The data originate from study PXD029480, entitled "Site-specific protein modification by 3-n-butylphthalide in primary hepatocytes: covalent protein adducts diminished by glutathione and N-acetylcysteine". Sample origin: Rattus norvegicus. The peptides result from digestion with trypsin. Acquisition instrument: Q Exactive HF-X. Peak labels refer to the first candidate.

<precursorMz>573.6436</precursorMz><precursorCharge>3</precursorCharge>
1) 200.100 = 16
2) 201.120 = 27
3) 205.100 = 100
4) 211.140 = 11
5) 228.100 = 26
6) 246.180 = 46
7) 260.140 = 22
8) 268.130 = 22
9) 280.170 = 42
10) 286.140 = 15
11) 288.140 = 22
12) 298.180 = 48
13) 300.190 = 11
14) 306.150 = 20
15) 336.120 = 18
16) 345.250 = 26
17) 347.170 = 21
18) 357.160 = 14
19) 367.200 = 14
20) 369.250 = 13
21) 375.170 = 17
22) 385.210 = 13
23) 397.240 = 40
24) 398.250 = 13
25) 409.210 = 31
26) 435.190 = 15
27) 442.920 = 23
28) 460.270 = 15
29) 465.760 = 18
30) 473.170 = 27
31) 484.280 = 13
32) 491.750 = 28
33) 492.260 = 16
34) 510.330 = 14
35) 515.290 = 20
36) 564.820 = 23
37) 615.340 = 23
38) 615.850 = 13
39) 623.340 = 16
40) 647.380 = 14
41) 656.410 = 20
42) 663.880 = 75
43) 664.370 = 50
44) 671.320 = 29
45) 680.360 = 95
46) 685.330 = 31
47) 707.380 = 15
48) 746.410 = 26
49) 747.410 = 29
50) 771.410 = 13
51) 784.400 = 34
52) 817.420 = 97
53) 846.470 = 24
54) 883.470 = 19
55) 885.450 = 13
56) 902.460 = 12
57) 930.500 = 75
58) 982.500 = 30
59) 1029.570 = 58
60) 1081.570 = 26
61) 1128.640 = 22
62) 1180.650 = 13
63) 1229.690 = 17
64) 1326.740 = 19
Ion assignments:
205.100,b2
246.180,y2
268.130,TSP-H2O internal
286.140,TSP internal
288.140,b3-H2O
300.190,TVV internal
306.150,b3
336.120,GYD internal
345.250,y3
375.170,b4-H2O
385.210,SPTV internal
409.210,y7^2
435.190,GYDV internal
460.270,y4
465.760,y8^2
510.330,PTVVL internal
515.290,y9^2
564.820,y10^2
615.340,y11^2
623.340,y5
663.880,y12^2
680.360,y6
707.380,y13^2
771.410,b8-H2O
817.420,y7
930.500,y8
1029.570,y9
1128.640,y10
1229.690,y11
1326.740,y12
Sequences that fit:
1. FGTSPTVVLHGYDVVK	0.99
Theoretical neutral mass: 1717.9039 Da
Share of listed intensity explained: 55%
Bonds covered: 13 of 15
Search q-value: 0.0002
Peptide ends: one end was not made by the enzyme
Residues the ladder does not order: F1-G2, V15-K16